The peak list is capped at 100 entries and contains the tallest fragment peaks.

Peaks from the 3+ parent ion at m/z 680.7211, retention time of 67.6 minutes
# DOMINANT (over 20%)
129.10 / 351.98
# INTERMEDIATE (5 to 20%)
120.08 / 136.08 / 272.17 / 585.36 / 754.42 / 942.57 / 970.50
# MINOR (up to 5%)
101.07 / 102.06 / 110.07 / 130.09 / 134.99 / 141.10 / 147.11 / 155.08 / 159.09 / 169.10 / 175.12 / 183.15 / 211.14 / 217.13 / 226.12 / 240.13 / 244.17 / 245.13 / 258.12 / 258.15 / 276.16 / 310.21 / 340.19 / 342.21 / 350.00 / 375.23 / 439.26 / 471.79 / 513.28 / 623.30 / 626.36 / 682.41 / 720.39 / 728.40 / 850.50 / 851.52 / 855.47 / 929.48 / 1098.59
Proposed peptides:
1. LRNELQTDKPFIPLVEK: very strong
Mods: none; Monoisotopic mass: 2039.1415 Da; Precursor mass error: -0.0 ppm; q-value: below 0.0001; Observed mass: 2039.141 Da
Peak annotations: 129.10 y1-H2O, 585.36 y5, 942.57 y8, 970.50 b8, 120.08 imm(F), 754.42 b6, 147.11 y1, 130.09 y1-NH3, 258.15 y2-H2O, 626.36 b5, 310.21 int. PLV, 102.06 imm(E), 276.16 y2, 1098.59 b9, 439.26 int. PLVE, 855.47 b7, 471.79 y8²⁺, 375.23 y3, 728.40 b12²⁺, 513.28 b4, 101.07 imm(Q)

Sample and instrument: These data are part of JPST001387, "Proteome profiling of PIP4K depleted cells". organism=Homo sapiens. Experimental condition: strain: U2OS; material: cells. Protease: trypsin. Instrument of acquisition: Q Exactive.